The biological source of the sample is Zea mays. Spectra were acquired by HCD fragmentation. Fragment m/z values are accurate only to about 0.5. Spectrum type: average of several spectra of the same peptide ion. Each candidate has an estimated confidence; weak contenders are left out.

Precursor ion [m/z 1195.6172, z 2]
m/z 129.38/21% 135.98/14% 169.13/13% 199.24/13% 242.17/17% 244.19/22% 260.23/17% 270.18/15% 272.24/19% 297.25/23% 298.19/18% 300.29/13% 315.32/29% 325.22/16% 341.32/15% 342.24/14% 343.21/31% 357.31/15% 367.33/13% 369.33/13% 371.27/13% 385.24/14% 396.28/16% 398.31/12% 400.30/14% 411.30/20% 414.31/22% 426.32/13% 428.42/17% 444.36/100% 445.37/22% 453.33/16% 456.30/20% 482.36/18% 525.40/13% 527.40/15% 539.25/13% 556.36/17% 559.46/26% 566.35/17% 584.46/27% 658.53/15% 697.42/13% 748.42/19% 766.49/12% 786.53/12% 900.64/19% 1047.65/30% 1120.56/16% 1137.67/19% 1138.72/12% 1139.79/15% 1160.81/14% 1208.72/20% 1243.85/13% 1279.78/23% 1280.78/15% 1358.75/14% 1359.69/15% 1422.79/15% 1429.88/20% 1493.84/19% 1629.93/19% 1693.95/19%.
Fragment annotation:
* 260.23 = y2 +LK
* 444.36 = y4 +PS
* 559.46 = y5 +D
* 658.53 = y6 +V
* 786.53 = y7 +Q
* 900.64 = y8 +N
* 1047.65 = y9 +F
* 1160.81 = y10 +I
* 1422.79 = y12 +DM(+15.99)
* 1493.84 = y13 +A
* 1693.95 = y15 +SL
* 244.19 = b3 +ADG
* 343.21 = b4 +V
* 456.30 = b5 +I
* 527.40 = b6 +A
* 584.46 = b7 +G
* 697.42 = b8 +I
* 426.32 = y4-H2O
* 169.13 = b2-H2O
* 325.22 = b4-H2O
* 566.35 = b7-H2O
* 766.49 = b9-H2O
* 315.32 = a4
* 428.42 = a5
* 556.36 = a7
* 445.37 = y4 13C
Sequence: ADGVIAGISLADM(+15.99)IFNQVDPSLK [very high]
Formula: C105H172N26O35S | Calculated monoisotopic mass: 2389.2199 Da | Intensity explained: 48% | Bond coverage: 16 of 22 | Residues the ladder does not order: A1-G3, S9-L10, D12-M13, P20-S21, L22-K23